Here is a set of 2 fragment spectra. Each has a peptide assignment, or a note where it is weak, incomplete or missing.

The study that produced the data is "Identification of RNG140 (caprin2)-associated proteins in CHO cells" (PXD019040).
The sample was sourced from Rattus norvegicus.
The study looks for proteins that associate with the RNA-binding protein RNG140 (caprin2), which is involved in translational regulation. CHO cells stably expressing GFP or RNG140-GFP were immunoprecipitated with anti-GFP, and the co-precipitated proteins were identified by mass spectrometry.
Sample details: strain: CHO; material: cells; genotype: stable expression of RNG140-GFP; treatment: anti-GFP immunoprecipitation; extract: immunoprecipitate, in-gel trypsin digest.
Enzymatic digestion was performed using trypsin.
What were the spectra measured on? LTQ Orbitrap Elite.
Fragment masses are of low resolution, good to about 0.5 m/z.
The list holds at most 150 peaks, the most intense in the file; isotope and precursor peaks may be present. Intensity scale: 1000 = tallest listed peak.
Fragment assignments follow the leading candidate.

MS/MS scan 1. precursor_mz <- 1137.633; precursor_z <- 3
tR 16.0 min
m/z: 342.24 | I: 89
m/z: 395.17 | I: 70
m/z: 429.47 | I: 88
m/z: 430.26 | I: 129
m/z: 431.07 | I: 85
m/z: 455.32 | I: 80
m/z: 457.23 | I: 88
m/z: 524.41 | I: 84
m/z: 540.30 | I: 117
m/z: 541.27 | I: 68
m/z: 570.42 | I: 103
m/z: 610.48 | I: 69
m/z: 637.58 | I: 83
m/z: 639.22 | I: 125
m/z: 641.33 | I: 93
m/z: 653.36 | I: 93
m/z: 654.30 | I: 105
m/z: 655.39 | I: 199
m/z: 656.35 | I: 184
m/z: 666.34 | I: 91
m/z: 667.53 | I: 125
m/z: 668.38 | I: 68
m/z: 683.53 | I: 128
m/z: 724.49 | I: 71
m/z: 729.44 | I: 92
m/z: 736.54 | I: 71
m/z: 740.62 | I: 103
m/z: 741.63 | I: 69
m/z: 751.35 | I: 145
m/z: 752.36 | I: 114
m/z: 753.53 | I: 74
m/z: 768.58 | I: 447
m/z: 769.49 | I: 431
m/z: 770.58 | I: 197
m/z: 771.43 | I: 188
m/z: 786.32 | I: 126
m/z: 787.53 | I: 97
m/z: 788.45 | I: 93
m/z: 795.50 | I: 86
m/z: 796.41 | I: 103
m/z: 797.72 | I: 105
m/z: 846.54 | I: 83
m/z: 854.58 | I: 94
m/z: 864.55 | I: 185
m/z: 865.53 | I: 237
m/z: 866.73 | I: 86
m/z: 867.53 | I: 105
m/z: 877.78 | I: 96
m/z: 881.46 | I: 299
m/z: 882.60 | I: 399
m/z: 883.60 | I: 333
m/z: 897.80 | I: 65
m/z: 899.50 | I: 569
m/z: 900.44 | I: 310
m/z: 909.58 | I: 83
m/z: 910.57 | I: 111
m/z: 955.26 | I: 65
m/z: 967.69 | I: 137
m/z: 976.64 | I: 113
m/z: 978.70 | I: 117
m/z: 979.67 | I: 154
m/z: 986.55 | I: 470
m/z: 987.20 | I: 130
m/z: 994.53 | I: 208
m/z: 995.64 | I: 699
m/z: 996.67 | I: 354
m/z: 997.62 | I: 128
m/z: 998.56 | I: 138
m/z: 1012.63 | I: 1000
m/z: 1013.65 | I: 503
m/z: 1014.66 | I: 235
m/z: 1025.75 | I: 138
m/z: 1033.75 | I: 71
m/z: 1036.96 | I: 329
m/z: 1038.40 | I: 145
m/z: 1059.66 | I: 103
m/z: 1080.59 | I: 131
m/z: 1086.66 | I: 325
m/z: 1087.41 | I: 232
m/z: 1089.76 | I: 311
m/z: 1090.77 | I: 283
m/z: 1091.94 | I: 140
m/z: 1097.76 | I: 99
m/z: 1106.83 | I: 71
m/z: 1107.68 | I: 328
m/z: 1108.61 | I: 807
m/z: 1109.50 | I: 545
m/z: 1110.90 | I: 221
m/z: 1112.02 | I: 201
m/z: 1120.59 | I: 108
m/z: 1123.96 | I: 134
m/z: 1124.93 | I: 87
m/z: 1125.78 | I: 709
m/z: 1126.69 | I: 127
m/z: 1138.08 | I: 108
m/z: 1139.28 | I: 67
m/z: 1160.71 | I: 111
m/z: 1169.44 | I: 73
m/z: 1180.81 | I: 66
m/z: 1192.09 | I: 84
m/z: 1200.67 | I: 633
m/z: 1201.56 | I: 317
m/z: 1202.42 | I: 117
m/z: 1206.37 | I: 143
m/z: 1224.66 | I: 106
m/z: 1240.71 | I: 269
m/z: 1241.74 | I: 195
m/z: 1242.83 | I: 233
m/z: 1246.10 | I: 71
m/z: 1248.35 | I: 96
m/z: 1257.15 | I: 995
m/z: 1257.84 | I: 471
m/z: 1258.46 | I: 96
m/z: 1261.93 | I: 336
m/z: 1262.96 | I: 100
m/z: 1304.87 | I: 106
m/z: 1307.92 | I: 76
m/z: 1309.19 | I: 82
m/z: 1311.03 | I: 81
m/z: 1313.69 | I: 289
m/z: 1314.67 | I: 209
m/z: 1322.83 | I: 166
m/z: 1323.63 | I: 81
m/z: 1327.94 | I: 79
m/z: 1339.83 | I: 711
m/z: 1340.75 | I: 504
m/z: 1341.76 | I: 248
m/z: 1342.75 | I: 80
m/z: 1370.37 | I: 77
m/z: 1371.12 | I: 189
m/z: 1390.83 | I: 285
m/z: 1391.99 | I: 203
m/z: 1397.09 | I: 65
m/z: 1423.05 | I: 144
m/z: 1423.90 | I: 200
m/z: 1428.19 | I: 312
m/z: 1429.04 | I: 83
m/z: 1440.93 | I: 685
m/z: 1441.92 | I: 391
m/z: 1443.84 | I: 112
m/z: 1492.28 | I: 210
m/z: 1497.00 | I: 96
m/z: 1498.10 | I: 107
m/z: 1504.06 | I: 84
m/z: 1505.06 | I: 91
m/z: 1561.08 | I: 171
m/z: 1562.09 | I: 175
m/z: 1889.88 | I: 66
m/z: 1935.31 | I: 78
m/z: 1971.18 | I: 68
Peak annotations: b4 = 430.26 | y5-H2O = 610.48 | b6-H2O = 655.39 | y17²⁺ or b8-H2O = 881.46 | b8 = 899.50 | b8 isotope = 900.44 | y19²⁺ = 986.55 | b9-NH3 = 995.64 | b9-NH3 isotope = 996.67 | b9 = 1012.63 | b9 isotope = 1013.65 | y20²⁺ = 1036.96 | y10 = 1089.76 | a10 = 1097.76 | b10-H2O = 1107.68 | b10 = 1125.78 | b10 isotope = 1126.69 | y11 = 1160.71 | y23²⁺ = 1200.67 | b11 = 1240.71 | b11 isotope = 1241.74 | y24²⁺ = 1257.15 | y12 = 1261.93 | y12 isotope = 1262.96 | y25²⁺ = 1313.69 | b12-NH3 = 1322.83 | b12-NH3 isotope = 1323.63 | b12 = 1339.83 | b12 isotope = 1340.75 | y13 = 1390.83 | y13 isotope = 1391.99 | b13 = 1440.93 | y14 = 1504.06 | y14 isotope = 1505.06 | y15 = 1561.08 | y15 isotope = 1562.09 | y19 = 1971.18
Top candidate: SENVQDLLLLDVTPLSLGIETAGGVM[Oxidation]TVLIKR (90%)
Theoretical neutral mass: 3409.8742 Da
Share of listed intensity explained: 43%
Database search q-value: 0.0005
Residues whose order the peaks leave open: S1-V4, Q5-L7, P14-L17, G23-R32

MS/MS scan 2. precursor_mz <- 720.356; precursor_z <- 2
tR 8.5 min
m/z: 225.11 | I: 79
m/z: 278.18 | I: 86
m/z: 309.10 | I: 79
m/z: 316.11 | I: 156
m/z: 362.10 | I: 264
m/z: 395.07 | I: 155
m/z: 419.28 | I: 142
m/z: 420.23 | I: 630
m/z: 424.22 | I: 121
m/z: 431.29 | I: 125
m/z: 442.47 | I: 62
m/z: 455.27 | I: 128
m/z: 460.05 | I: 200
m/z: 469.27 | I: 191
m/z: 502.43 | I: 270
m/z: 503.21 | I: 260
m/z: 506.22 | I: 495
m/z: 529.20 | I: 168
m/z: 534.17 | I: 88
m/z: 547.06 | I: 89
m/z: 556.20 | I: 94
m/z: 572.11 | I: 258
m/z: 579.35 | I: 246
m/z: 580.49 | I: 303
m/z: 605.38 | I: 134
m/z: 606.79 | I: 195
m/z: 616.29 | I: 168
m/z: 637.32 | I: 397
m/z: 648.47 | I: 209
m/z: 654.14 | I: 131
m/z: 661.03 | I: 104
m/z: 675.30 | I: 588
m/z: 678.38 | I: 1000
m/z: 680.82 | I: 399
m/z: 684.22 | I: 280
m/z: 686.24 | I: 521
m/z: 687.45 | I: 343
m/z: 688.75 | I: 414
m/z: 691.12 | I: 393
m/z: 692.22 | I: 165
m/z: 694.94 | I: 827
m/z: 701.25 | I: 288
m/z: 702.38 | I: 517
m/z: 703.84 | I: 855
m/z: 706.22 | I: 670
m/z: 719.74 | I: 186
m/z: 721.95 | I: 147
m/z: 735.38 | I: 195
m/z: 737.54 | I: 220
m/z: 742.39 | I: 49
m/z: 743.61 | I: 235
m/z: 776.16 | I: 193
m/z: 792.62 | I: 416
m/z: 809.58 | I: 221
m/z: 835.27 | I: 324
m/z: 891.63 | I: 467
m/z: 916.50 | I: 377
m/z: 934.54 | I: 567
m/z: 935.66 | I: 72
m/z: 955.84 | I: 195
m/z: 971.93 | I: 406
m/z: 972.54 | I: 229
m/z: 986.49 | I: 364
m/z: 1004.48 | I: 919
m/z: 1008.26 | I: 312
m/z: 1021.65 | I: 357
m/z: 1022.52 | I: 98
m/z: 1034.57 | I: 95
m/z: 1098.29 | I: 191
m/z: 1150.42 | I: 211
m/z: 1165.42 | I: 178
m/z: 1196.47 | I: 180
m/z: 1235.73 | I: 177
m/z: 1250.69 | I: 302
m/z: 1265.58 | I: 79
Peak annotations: y3 = 419.28 | b5 = 469.27 | y4 = 506.22 | y5 = 605.38 | y6 = 742.39 | b8 = 835.27 | b9-H2O = 916.50 | b9 = 934.54 | b9 isotope = 935.66 | b10 = 1021.65 | b10 isotope = 1022.52 | y10 = 1196.47 | b12 = 1265.58
Top candidate: ATAPQTQHVSPM[Oxidation]R (75%)